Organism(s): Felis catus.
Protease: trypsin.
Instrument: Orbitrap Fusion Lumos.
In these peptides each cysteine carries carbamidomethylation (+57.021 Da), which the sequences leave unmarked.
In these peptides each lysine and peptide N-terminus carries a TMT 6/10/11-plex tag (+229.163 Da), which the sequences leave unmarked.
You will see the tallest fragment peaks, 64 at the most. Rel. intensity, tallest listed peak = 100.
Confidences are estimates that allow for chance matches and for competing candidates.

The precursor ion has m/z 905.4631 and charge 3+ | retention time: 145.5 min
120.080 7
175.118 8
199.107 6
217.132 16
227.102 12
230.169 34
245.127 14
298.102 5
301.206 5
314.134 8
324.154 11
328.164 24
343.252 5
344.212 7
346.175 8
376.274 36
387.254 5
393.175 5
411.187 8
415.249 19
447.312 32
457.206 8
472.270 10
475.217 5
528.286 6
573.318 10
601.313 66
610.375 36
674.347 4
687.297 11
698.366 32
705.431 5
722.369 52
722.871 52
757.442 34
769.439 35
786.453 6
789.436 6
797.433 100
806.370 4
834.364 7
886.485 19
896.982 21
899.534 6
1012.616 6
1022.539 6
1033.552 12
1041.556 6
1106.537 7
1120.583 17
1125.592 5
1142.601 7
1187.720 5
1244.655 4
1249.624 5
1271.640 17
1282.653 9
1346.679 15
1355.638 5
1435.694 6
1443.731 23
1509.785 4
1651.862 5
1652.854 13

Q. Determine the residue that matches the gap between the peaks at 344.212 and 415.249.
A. Gap of 71.037 observed, consistent with residue mass 71.037 for alanine (A).

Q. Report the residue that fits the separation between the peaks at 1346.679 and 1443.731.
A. The gap is 97.052, which matches proline (P), residue mass 97.053.

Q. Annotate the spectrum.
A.
797.43  b(6)
601.31  b(4)
722.87  y(10) 2+ 13C
722.37  y(10) 2+
376.27  y(1)
610.38  y(3)
769.44  a(6)
230.17  whole tag
757.44  y(4)
698.37  b(5)
447.31  y(2)
328.16  int PFT-H2O
1443.73  y(10)
886.49  y(5)
415.25  b(2)
1120.58  y(7)
1271.64  b(10)
217.13  int PF-CO
1346.68  y(9)
245.13  int PF
227.10  int EP
1033.55  y(6)
687.30  int PPESFE
324.15  int EPP
472.27  b(3)
573.32  a(4)
346.18  int PFT
314.13  int PES
411.19  int PPES
120.08  imm F
1142.60  b(9)
344.21  b(1)
199.11  int EP-CO
1041.56  b(8)
387.25  a(2)
475.22  int PFTE
1249.62  y(8)

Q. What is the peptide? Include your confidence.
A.
* NAGEPVPFTEPPESFEFYAK (very strong)

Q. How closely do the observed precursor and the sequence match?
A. The theoretical m/z is 905.4633, which gives an error of -0.2 ppm.

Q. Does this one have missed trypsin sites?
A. No.

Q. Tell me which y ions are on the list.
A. y1, y2, y3, y4, y5, y6, y7, y8, y9 and y10.